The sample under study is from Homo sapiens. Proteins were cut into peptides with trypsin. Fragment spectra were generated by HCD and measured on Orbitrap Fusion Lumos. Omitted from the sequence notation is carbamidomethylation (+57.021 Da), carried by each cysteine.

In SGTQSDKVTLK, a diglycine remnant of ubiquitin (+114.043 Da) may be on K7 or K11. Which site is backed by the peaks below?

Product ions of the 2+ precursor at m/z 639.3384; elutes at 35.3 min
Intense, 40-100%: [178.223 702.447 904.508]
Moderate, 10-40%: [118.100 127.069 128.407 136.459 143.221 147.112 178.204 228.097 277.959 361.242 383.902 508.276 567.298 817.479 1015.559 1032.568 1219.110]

On the basis of y1 at 147.112 and y3 at 361.242, the site that fits is K7, not K11. The site is K7: SGTQSDK(gg)VTLK.

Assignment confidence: 0.99
Explained peaks:
ion	m/z
y7	904.51
y5	702.45
y3	361.24
y6	817.48
y8-NH3^2+	508.28
y8	1032.57
y1	147.11
b3-H2O	228.10